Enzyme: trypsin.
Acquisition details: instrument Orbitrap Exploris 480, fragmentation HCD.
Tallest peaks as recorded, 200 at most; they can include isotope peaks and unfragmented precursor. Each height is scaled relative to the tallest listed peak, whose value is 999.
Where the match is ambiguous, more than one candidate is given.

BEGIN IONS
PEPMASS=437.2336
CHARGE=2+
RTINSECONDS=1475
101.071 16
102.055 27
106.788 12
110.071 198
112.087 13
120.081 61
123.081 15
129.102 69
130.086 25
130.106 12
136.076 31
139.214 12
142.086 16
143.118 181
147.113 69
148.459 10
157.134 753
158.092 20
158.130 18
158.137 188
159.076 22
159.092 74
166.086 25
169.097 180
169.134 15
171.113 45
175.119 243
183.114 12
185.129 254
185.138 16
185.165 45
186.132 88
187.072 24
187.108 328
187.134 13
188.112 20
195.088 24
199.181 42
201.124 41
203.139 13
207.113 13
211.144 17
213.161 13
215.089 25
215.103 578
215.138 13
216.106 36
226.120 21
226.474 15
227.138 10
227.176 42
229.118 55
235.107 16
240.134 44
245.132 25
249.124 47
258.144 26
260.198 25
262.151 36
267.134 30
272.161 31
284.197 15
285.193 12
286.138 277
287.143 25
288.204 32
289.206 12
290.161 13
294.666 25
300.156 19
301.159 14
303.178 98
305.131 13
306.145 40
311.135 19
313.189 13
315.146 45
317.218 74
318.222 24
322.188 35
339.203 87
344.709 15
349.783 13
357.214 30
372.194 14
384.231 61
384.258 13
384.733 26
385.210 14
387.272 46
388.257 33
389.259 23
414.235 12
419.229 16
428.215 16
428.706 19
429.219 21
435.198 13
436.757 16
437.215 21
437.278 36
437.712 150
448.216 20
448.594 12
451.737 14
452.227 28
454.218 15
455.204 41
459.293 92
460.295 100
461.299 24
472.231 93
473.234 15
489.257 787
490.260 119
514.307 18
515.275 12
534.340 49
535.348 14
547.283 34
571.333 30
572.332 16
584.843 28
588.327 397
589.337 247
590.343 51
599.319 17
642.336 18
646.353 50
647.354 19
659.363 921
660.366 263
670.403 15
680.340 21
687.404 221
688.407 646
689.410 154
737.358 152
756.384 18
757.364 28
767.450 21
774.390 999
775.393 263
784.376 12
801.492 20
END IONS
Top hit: VDAVWQR, high
Formula: C39H60N12O11
Mass error: +2.5 ppm
Explained intensity: 50%
Annotation:
774.39 y6
659.36 y5
489.26 y3
215.10 b2
588.33 y4
187.11 a2
286.14 b3
775.39 y6 13C
660.37 y5 13C
175.12 y1
143.12 internal AV-CO
490.26 y3 13C
303.18 y2
472.23 y3-NH3
159.09 imm. W
171.11 internal AV
315.15 internal WQ
216.11 b2 13C
357.21 a4
757.36 y6-NH3
258.14 a3
287.14 b3 13C
294.67 y4^2+
187.07 internal DA
159.08 internal DA-CO
158.09 y1-NH3
188.11 a2 13C
642.34 y5-NH3
756.38 y6-H2O
101.07 imm. Q
473.23 y3-NH3 13C
385.21 b4
112.09 imm. R-NH3
Likely co-fragmented peptide: AIVEAAGLK, charge 2, m/z 436.27; its peaks: y1 147.11, b2 185.13, y2 260.20, b3 284.20, y3 317.22, y4 388.26, y5 459.29, y7 687.40